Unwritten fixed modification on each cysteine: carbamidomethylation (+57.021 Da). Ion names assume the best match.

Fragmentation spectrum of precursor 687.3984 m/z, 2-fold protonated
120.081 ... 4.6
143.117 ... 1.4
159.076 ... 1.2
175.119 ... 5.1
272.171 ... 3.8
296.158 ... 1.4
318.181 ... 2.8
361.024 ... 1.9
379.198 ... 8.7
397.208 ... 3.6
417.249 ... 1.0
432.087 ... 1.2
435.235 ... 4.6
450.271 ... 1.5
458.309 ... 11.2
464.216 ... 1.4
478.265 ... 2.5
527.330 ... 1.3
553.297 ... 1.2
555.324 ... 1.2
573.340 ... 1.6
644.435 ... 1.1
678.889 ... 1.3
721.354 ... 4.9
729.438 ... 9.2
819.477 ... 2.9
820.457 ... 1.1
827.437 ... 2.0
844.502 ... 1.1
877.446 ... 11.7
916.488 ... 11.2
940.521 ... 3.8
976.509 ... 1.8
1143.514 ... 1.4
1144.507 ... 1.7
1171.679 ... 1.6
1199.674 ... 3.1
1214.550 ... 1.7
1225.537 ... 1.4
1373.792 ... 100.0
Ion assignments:
mz,ion
175.12,y1
458.31,y4
573.34,y5
729.44,y6
318.18,b3
417.25,b4
916.49,b8
1199.67,b11
827.44,y7-NH3
940.52,y8-NH3
143.12,a2
1171.68,a11
678.89,precursor-NH3²⁺
1373.79,precursor
120.08,immonium F
Putative IDs:
- GLFVIDRN(+0.98)GILR [0.99]
Matched intensity: 71%
Order taken from the database: G1-F3, I5-D6, G9-L11

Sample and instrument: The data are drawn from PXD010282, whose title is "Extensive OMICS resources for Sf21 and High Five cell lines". Species listed for the study: Spodoptera frugiperda and Trichoplusia ni. Experimental condition: strain: High Five; material: cells; extract: tryptic peptides, high pH reversed-phase prefractionated; method: MaxQuant Andromeda peak list, HCD FTMS. The peptides result from digestion with trypsin. Where isotope peaks gave a fragment's charge, it was converted to its singly charged m/z.